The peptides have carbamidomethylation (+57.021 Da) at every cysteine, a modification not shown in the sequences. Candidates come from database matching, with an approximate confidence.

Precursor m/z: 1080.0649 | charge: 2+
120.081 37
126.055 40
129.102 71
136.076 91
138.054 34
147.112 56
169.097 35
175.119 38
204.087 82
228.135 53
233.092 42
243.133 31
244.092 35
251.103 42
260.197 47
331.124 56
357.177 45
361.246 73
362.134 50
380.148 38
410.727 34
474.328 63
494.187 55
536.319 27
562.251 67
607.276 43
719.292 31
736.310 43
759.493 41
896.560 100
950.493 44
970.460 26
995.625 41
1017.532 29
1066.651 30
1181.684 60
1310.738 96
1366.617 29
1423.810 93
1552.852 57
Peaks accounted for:
y1: 147.112
y2: 260.197
y3: 361.246
y4: 474.328
y7: 759.493
y8: 896.560
y9: 995.625
y10: 1066.651
y11: 1181.684
y12: 1310.738
y13: 1423.810
y14: 1552.852
b2: 251.103
b3: 380.148
b4: 494.187
b5: 607.276
b6: 736.310
y1-H2O: 129.102
b2-H2O: 233.092
b3-H2O: 362.134
b6-NH3: 719.292
NL internal: 228.135
LE internal: 243.133
EN internal: 244.092
SEN internal: 331.124
ENL internal: 357.177
Y immonium: 136.076
Leading candidate: YSENLELEDAVHTAILTLK
Probability: 99%
Mods: none
Formula: C96H155N23O33
Calculated mass: 2158.1158 Da
Explained intensity: 74%
Cleavages seen: 15 of 18
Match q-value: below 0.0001
Neutral mass: 2158.115 Da
Residues the ladder does not order: Y1-S2, T13-I15

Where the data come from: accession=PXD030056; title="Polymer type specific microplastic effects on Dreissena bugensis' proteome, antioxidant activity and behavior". The sample comes from Dreissena rostriformis bugensis. The sample: material: digestive gland. Protease for the digest: trypsin. Data acquired on Q Exactive HF-X.